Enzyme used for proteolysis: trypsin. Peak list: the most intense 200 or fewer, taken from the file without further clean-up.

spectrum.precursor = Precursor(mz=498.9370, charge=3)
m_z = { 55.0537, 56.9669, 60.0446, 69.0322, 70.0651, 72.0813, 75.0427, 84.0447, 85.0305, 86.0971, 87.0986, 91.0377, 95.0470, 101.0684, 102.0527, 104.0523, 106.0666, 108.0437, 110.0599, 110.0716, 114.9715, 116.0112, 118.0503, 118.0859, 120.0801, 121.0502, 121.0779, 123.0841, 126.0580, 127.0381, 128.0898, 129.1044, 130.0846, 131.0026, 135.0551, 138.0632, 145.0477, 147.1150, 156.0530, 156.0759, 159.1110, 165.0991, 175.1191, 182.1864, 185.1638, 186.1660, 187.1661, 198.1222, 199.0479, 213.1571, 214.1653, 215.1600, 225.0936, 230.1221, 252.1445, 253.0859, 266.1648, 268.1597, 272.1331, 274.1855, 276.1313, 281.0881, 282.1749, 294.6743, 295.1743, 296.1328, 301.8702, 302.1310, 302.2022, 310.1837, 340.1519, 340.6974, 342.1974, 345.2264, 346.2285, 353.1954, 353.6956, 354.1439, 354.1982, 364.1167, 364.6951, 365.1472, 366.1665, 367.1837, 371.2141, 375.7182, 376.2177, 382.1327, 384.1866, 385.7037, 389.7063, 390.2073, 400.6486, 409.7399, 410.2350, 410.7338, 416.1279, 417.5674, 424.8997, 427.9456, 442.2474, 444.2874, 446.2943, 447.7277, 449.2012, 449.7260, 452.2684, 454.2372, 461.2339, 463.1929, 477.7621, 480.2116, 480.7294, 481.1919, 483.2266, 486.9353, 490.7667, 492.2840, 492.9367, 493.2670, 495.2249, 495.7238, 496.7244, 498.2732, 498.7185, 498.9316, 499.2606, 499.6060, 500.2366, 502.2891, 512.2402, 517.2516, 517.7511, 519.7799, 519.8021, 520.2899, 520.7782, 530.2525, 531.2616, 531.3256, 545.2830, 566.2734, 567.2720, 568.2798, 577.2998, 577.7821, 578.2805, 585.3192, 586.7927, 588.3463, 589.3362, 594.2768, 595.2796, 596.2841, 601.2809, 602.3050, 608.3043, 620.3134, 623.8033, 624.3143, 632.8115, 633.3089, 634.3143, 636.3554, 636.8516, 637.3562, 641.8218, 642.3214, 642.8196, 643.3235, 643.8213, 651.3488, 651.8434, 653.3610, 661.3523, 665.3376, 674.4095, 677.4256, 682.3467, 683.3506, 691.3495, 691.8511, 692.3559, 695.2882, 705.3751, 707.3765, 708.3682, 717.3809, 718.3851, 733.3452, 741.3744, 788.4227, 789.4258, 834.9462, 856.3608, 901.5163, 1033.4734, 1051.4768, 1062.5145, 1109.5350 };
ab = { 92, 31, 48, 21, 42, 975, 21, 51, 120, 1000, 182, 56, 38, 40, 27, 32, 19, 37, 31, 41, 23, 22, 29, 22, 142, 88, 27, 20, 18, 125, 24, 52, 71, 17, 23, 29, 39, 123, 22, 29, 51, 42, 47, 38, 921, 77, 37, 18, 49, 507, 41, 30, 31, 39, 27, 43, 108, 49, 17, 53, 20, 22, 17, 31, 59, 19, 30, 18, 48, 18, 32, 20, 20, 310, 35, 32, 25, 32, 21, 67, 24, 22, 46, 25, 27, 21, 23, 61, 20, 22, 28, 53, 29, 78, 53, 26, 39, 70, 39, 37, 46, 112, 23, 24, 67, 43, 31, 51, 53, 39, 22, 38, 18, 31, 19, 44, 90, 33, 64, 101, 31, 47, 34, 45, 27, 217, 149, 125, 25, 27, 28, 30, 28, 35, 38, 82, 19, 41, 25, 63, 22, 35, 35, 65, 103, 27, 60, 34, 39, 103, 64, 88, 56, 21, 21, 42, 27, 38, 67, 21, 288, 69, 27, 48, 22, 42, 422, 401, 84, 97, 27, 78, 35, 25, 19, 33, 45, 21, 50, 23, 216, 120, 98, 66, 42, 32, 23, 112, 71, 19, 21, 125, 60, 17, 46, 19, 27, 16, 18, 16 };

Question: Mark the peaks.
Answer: 86.0971 imm(L/I), 72.0813 imm(V), 185.1638 a2, 213.1571 b2, 641.8218 y12++, 642.3214 y12++ iso1, 345.2264 y3, 632.8115 y12-H2O++, 498.9316 prec+++, 691.3495 y13++, 788.4227 y8, 691.8511 y13++ iso1, 717.3809 y7, 444.2874 y4, 266.1648 y5++, 588.3463 y6, 577.2998 y11++, 493.2670 prec-NH3+++, 692.3559 y13++ iso2, 643.3235 y12++ iso3, 594.2768 b5, 642.8196 y12++ iso2, 186.1660 a2 iso1, 718.3851 y7 iso1, 633.3089 y12-H2O++ iso1, 492.9367 prec-H2O+++, 531.3256 y5, 382.1327 int(EDH), 789.4258 y8 iso1, 595.2796 b5 iso1, 274.1855 y2, 454.2372 b8++, 84.0447 imm(E-H2O), 682.3467 y13-H2O++, 60.0446 imm(S), 175.1191 y1, 442.2474 y9-H2O++, 602.3050 b12-H2O++, 110.0716 imm(H), 519.7799 y10++, 346.2285 y3 iso1, 707.3765 b6, 294.6743 y6++, 517.2516 b10-H2O++, 517.7511 b10-H2O++ iso1, 389.7063 b7++, 1033.4734 b10-H2O, 385.7037 y8-H2O++, 596.2841 b5 iso2, 342.1974 b3, 901.5163 y9

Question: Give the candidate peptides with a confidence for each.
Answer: LVEDHIAEGSVAVR
Conf.: 99%

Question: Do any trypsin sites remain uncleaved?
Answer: No.

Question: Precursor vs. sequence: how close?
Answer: Calculated m/z: 498.9352; error: +3.6 ppm.

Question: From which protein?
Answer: Butyrophilin subfamily 1 member A1 (BTN1A1, A0A452FN55), residues 97 to 110 (shared; other genes: 2).